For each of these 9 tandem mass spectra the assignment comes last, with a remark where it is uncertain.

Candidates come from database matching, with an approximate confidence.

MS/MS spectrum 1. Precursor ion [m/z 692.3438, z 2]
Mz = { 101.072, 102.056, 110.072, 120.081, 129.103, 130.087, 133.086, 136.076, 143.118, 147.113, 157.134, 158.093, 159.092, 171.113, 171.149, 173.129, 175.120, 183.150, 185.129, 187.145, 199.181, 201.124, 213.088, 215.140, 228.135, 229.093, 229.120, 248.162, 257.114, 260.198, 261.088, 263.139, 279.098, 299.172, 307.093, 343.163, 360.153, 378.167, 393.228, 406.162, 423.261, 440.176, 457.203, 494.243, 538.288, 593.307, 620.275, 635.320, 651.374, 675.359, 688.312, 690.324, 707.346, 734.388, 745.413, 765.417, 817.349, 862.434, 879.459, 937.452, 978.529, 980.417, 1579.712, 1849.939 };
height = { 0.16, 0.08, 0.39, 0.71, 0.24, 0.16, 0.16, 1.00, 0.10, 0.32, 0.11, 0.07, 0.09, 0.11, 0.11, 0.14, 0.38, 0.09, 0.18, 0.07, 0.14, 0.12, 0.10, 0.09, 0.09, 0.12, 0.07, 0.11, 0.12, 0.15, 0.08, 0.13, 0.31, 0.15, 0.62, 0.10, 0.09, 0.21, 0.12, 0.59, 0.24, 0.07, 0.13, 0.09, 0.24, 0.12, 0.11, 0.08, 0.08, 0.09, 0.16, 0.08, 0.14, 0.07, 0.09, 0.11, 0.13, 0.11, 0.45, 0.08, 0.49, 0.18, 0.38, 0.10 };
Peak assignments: 129.103 = y1-H2O, 130.087 = y1-NH3, 136.076 = immonium Y, 147.113 = y1, 201.124 = int. ID-CO, 228.135 = int. NI, 229.093 = int. NN, 229.120 = int. ID, 260.198 = y2, 263.139 = int. YV, 279.098 = a2, 307.093 = b2, 343.163 = int. NID, 378.167 = a3, 406.162 = b3, 423.261 = y3, 457.203 = int. NNID, 538.288 = y4, 651.374 = y5, 765.417 = y6, 862.434 = y7-NH3, 879.459 = y7, 978.529 = y8
Candidate peptides:
1. [+27.9949]-DYVVNNIDYLK	0.85
Chemical formula: C63H94N14O21
Source protein: Fructose-bisphosphate aldolase (SMACR_08213, A0A8S8ZDL3)

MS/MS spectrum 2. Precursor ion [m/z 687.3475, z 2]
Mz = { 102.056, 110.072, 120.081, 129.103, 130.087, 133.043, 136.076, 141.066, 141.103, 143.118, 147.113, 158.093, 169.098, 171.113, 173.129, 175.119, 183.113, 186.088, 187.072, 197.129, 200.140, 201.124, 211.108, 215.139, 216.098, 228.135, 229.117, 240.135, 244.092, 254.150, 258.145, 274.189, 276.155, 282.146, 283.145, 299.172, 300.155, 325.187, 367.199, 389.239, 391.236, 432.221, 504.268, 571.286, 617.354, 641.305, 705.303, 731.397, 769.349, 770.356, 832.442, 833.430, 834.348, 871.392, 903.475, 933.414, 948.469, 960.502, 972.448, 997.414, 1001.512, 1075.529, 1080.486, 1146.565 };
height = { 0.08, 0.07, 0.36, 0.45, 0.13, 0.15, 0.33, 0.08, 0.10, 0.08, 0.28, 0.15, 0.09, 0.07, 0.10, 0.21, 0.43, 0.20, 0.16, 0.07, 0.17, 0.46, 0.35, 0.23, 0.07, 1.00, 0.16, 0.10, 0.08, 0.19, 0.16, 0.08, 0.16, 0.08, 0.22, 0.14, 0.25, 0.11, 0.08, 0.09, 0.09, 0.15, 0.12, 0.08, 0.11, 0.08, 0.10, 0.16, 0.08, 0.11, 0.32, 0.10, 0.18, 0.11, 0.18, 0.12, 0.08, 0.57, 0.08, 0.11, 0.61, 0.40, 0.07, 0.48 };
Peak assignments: 102.056 = immonium E, 129.103 = y1-H2O, 130.087 = y1-NH3, 147.113 = y1, 200.140 = a2, 211.108 = b2-NH3, 228.135 = b2, 244.092 = int. ADG, 258.145 = y2-H2O, 276.155 = y2, 282.146 = b3-NH3, 299.172 = b3, 389.239 = y3, 504.268 = y4, 617.354 = y5, 731.397 = y6, 832.442 = y7, 903.475 = y8, 960.502 = y9, 1075.529 = y10, 1146.565 = y11
Candidate peptides:
1. LNADGATNLS[+27.9949]LEK	0.90
Chemical formula: C57H96N16O23
Source protein: Transaldolase (SMACR_05032, A0A8S9A325)

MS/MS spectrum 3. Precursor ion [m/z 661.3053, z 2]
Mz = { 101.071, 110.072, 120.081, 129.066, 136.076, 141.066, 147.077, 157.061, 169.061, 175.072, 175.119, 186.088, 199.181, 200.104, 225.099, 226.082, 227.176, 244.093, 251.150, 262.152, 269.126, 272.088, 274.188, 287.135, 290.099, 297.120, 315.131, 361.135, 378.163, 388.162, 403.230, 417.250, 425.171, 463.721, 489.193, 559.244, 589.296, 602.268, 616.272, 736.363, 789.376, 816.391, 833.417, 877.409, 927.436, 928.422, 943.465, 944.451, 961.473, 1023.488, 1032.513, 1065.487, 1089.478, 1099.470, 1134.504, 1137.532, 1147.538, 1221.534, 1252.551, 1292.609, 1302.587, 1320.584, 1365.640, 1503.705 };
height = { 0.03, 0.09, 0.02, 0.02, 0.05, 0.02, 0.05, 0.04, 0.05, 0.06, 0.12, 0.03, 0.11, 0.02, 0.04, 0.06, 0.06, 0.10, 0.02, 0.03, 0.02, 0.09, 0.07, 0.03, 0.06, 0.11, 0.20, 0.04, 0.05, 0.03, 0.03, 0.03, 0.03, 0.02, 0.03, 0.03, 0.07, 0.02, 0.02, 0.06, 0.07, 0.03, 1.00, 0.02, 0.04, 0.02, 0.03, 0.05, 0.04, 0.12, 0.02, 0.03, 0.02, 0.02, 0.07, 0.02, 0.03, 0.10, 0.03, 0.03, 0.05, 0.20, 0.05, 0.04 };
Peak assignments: 101.071 = immonium Q, 120.081 = immonium F, 147.077 = a2, 157.061 = b2-H2O, 175.072 = b2, 175.119 = y1, 200.104 = int. AQ, 272.088 = b3-H2O, 274.188 = y2, 290.099 = b3, 297.120 = int. S[+27.9949]AQ-H2O, 315.131 = int. S[+27.9949]AQ, 361.135 = b4, 403.230 = y3, 489.193 = b5, 589.296 = y5, 736.363 = y6, 816.391 = y7-NH3, 833.417 = y7, 943.465 = y8-H2O, 944.451 = y8-NH3, 961.473 = y8, 1032.513 = y9, 1147.538 = y10
Candidate peptides:
1. SSS[+27.9949]AQPFGEEVR	0.90
Chemical formula: C55H84N16O22
Source protein: nitric oxide dioxygenase (SMACR_05696, A0A8S8ZP45)

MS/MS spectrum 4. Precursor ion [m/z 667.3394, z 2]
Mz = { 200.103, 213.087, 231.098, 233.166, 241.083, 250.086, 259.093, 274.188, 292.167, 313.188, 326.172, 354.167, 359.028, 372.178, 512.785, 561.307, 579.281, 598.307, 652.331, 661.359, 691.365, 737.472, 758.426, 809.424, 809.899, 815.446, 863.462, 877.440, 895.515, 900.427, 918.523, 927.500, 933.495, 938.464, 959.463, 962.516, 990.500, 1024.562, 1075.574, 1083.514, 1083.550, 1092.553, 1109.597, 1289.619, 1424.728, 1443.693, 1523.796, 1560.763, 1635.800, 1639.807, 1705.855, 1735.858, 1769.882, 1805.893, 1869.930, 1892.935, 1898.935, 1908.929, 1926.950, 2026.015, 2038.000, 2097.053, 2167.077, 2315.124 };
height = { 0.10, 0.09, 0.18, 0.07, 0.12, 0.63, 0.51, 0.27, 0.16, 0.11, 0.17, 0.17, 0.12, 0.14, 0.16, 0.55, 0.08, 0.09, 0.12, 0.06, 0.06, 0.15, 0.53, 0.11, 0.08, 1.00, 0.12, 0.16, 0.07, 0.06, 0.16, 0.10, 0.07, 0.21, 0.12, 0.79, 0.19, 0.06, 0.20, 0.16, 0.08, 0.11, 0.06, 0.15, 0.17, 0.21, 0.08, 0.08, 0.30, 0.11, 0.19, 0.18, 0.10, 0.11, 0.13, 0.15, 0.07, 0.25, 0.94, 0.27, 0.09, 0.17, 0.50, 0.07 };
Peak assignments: 231.098 = a2, 241.083 = b2-H2O, 259.093 = b2, 354.167 = b3-H2O, 372.178 = b3, 758.426 = y7, 815.446 = y8, 962.516 = y9
Candidate peptides:
1. EEIFGPVC[+71.0371]AVAK	0.35

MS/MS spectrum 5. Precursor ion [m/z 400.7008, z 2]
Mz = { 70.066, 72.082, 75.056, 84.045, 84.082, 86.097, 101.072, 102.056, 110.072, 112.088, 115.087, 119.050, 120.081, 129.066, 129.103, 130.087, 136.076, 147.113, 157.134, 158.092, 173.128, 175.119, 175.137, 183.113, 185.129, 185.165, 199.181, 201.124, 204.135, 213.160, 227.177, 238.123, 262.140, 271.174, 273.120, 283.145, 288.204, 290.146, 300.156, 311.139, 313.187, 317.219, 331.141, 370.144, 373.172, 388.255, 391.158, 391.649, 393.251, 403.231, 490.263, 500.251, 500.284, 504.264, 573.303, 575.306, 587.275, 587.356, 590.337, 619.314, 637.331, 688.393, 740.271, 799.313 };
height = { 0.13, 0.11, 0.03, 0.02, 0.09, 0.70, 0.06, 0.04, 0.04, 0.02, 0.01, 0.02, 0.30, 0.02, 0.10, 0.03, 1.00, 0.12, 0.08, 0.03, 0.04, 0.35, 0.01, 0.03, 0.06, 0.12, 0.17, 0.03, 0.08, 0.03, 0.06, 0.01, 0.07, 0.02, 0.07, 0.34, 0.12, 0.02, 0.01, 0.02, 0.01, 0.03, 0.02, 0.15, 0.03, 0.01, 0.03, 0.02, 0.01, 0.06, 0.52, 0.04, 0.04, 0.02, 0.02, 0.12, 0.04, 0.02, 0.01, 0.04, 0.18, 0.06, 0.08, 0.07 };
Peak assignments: none made
Candidate peptides: no reliable match

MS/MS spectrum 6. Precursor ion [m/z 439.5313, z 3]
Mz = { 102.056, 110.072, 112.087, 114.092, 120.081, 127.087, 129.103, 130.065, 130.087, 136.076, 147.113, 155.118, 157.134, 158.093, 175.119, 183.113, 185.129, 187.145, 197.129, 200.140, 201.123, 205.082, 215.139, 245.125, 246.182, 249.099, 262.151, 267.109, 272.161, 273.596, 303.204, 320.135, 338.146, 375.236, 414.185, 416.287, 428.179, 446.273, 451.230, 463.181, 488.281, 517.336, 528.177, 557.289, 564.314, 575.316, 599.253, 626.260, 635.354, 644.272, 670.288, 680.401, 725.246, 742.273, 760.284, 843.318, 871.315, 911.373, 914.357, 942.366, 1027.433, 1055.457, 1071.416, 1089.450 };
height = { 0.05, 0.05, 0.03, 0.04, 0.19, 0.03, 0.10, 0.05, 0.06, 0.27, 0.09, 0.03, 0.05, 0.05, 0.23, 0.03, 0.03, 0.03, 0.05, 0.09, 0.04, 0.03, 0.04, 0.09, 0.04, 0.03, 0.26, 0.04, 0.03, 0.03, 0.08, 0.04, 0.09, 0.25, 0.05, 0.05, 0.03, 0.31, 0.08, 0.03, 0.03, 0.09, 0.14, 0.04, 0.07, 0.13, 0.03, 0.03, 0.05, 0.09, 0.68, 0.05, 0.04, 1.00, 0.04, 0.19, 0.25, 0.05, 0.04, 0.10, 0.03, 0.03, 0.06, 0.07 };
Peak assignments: 102.056 = immonium E, 112.087 = immonium R-NH3, 120.081 = immonium F, 157.134 = int. AI-CO, 158.093 = y1-NH3, 175.119 = y1, 183.113 = int. IS-H2O, 185.129 = int. AI, 200.140 = a2, 201.123 = int. IS, 245.125 = y2-NH3, 262.151 = y2, 272.161 = int. AIS, 375.236 = y3, 446.273 = y4, 463.181 = y8-NH3^2, 528.177 = b4, 575.316 = y5, 725.246 = b6-NH3, 742.273 = b6, 843.318 = a7, 871.315 = b7, 1089.450 = y9
Candidate peptides:
1. NLFDVDEAISR and a calcium ion in place of two protons (+37.947 Da), position not fixed by the fragments	0.90
Source protein: Ketol-acid reductoisomerase, mitochondrial (SMACR_03111, A0A8S8ZUD5)

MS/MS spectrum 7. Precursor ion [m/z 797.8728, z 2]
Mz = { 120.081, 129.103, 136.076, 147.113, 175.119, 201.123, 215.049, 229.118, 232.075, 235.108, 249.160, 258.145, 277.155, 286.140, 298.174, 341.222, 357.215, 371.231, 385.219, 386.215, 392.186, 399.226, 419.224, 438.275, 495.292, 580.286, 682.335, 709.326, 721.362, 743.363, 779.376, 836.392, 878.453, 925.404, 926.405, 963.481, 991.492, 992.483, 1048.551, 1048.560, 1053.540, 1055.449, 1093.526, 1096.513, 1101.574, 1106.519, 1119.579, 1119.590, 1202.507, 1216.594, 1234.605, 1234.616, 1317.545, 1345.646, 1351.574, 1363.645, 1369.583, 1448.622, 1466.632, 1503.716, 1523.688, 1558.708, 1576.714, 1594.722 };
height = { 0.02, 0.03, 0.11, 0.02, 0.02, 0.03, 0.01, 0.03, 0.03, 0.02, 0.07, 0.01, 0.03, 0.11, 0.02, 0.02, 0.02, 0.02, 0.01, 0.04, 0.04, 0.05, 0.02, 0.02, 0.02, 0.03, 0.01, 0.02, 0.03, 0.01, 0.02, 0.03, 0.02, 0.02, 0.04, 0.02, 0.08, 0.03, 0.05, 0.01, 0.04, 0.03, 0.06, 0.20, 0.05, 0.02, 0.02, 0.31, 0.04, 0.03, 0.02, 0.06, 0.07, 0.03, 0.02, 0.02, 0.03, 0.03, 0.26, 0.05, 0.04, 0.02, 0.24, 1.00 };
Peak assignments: none made
Candidate peptides: no peptide assigned

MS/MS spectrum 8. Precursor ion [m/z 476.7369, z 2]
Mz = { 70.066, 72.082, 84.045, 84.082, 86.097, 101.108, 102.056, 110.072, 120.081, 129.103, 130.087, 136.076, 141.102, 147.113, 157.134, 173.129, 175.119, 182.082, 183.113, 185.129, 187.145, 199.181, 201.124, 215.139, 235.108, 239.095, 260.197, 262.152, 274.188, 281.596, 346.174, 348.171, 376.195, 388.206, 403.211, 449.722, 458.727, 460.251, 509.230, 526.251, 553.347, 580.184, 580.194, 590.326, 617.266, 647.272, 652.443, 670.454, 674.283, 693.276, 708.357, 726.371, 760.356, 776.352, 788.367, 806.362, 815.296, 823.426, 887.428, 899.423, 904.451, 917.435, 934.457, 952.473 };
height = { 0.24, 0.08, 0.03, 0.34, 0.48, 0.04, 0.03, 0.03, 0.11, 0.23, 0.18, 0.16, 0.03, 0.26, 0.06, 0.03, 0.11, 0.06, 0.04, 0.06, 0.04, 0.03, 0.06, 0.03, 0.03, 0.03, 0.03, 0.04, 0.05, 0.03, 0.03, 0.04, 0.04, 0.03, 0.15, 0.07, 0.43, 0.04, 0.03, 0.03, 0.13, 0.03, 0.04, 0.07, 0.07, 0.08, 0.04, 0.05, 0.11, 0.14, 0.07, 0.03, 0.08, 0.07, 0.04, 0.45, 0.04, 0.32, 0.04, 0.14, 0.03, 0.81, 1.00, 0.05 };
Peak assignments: 70.066 = immonium P, 84.045 = immonium E-H2O, 84.082 = immonium K-NH3, 86.097 = immonium L/I, 101.108 = immonium K, 102.056 = a1, 129.103 = y1-H2O, 130.087 = y1-NH3, 147.113 = y1, 260.197 = y2, 403.211 = y7-H2O^2, 509.230 = y4-NH3, 526.251 = y4, 580.194 = b5, 693.276 = b6, 708.357 = y6-H2O, 726.371 = y6, 806.362 = b7, 823.426 = y7, 952.473 = precursor
Candidate peptides:
1. EPSLDIIK, carrying a calcium ion in place of two protons (+37.947 Da) at an undetermined site	0.90
Source protein: Biotin carboxylase (SMACR_09567, A0A8S8ZG96)

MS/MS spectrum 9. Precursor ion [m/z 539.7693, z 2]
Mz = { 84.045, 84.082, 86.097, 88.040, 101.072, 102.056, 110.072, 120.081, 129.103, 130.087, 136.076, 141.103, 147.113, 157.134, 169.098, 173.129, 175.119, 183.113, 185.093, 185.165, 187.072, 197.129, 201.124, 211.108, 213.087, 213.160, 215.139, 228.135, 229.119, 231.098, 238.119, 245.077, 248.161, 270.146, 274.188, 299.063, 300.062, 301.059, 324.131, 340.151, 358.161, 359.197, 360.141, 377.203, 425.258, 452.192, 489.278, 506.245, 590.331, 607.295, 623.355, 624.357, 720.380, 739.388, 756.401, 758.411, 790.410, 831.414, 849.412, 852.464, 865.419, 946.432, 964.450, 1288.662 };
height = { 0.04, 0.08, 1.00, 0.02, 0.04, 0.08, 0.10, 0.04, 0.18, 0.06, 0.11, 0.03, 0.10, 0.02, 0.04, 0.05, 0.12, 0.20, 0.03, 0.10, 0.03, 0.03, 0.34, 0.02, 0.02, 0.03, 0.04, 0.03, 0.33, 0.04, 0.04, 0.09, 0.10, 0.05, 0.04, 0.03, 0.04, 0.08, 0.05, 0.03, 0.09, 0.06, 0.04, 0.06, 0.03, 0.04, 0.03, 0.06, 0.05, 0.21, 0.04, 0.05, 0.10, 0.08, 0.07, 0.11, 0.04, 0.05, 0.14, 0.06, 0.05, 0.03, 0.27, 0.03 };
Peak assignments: 84.045 = immonium E-H2O, 84.082 = immonium K-NH3, 86.097 = immonium L/I, 88.040 = immonium D, 102.056 = immonium E, 129.103 = y1-H2O, 130.087 = y1-NH3, 147.113 = y1, 197.129 = int. LT-H2O, 201.124 = a2, 211.108 = b2-H2O, 213.087 = int. TE-H2O, 215.139 = int. LT, 229.119 = b2, 231.098 = int. TE, 245.077 = int. DE, 248.161 = y2, 340.151 = b3-H2O, 358.161 = b3, 359.197 = y3-H2O, 360.141 = int. TEE, 377.203 = y3, 506.245 = y4, 607.295 = y5, 720.380 = y6, 831.414 = y7-H2O, 946.432 = y8-H2O, 964.450 = y8
Candidate peptides:
1. IDELTEETK via the M+1 peak	0.99
Chemical formula: C45H76N10O20
Source protein: Uncharacterized protein (SMACR_03465, A0A8S8ZXP4)

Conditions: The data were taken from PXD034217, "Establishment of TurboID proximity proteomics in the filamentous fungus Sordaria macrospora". The sample material stems from Sordaria macrospora. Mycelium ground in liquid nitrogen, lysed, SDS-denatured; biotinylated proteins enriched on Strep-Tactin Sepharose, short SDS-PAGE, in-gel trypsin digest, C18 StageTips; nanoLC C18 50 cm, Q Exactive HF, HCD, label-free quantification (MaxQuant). Cleavage enzyme: trypsin. The mass spectrometer used for acquisition was Q Exactive HF. Peaks come from MaxQuant's processed lists, in which most multiply charged fragments are given as 1+.